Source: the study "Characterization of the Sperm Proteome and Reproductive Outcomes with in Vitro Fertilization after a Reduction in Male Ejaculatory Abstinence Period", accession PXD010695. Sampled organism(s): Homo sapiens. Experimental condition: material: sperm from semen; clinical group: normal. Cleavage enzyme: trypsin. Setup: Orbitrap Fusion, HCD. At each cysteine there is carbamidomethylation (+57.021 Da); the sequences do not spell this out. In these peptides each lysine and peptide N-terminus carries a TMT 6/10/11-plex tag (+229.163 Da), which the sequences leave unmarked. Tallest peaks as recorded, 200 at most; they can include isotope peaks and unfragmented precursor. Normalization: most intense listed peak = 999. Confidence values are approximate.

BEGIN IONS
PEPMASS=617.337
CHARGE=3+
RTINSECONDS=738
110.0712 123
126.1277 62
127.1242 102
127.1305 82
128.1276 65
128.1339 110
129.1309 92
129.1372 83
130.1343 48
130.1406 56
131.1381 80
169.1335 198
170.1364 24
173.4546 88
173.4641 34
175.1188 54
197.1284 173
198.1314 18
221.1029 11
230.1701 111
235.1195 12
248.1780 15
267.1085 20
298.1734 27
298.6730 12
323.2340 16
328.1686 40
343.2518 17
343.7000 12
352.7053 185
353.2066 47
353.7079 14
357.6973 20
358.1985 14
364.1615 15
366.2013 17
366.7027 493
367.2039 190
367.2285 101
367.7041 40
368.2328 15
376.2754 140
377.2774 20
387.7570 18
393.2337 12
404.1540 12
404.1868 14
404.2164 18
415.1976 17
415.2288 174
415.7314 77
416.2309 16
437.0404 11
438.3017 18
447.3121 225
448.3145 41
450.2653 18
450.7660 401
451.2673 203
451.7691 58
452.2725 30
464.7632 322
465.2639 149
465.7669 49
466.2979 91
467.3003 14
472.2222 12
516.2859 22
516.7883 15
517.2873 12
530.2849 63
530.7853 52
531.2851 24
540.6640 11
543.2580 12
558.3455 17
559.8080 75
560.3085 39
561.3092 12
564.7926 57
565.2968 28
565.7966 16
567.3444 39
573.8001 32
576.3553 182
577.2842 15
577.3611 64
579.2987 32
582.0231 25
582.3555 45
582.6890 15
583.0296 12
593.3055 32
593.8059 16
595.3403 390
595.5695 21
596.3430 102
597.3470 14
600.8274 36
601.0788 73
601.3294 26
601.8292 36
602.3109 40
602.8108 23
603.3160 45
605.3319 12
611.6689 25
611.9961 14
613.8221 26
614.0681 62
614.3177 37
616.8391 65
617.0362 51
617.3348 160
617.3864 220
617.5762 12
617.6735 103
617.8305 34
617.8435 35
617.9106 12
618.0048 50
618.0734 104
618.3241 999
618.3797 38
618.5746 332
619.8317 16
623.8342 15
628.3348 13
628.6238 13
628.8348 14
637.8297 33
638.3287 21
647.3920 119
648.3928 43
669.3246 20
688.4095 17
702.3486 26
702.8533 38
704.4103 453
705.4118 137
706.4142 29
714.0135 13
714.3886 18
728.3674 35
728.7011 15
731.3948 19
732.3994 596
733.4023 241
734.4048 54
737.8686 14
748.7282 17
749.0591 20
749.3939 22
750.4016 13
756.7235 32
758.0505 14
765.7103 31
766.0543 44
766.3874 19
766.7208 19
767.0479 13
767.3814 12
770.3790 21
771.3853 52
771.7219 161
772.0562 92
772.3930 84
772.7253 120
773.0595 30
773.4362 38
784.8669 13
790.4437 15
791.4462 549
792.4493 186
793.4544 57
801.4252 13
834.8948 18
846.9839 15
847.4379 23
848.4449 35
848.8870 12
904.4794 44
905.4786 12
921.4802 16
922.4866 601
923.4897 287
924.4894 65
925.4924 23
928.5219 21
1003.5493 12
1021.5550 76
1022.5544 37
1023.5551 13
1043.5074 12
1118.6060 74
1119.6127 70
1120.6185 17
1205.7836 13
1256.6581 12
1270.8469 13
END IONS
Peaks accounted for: 922.49 is y7, 732.40 is b4, 791.45 is y6, 366.70 is b4²⁺, 704.41 is y5, 595.34 is b3, 464.76 is b6²⁺, 923.49 is y7+i, 733.40 is b4+i, 447.31 is y2, 169.13 is int(PV-CO), 367.20 is b4²⁺+i, 792.45 is y6+i, 576.36 is y3, 415.23 is b5²⁺, 197.13 is int(PV), 617.33 is precursor³⁺, 465.26 is b6²⁺+i, 376.28 is y1, 705.41 is y5+i, 110.07 is imm. H, 647.39 is y4, 230.17 is tag ion, 128.13 is tag reporter, 617.67 is precursor³⁺+i, 127.12 is tag reporter, 596.34 is b3+i, 367.23 is b1, 129.13 is tag reporter, 466.30 is b2, 129.14 is tag reporter, 127.13 is tag reporter, 131.14 is tag reporter, 415.73 is b5²⁺+i, 1021.56 is y8, 559.81 is y9²⁺, 1118.61 is y9, 1119.61 is y9+i, 128.13 is tag reporter, 924.49 is y7+2i, 577.36 is y3+i, 530.28 is b7²⁺, 126.13 is tag reporter, 793.45 is y6+2i, 564.79 is b8-H2O²⁺, 130.14 is tag reporter, 734.40 is b4+2i, 530.79 is b7²⁺+i, 465.77 is b6²⁺+2i, 130.13 is tag reporter, 904.48 is y7-H2O, 648.39 is y4+i, 448.31 is y2+i, 367.70 is b4²⁺+2i, 602.31 is b9²⁺, 328.17 is int(PVM), 560.31 is y9²⁺+i, 567.34 is a3, 773.44 is y6-H2O, 702.85 is b11²⁺+i, 1022.55 is y8+i, 637.83 is b10²⁺, 573.80 is b8²⁺, 593.31 is b9-H2O²⁺, 706.41 is y5+2i, 565.30 is b8-H2O²⁺+i, 298.17 is b3²⁺, 702.35 is b11²⁺, 170.14 is int(PV-CO)+i, 531.29 is b7²⁺+2i, 925.49 is y7+3i, 602.81 is b9²⁺+i, 928.52 is b6, 638.33 is b10²⁺+i, 267.11 is int(EH), 377.28 is y1+i, 357.70 is b4-H2O²⁺, 714.39 is b4-H2O, 438.30 is a2, 198.13 is int(PV)+i, 415.20 is int(PVMS), 558.35 is y3-H2O, 1120.62 is y9+2i, 565.80 is b8-H2O²⁺+2i, 593.81 is b9-H2O²⁺+i, 416.23 is b5²⁺+2i, 368.23 is b1+i, 364.16 is int(EHP), 628.83 is y10²⁺+i, 597.35 is b3+2i, 467.30 is b2+i, 358.20 is b4-H2O²⁺+i, 737.87 is b12²⁺, 628.33 is y10²⁺, 1023.56 is y8+2i, 905.48 is y7-H2O+i, 472.22 is int(PVMSG), 1003.55 is y8-H2O, 235.12 is int(HP), 298.67 is b3²⁺+i, 543.26 is int(PVMSGA)
Leading candidate: HVEHPVMSGAEAK (99%)
PTMs: only the fixed ones | Molecular formula: C75[13C]8H134N20[15N]2O23S | Cleavages seen: 12 of 12 | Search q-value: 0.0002 | Protein's organism: Homo sapiens | Observed mass: 1848.989 Da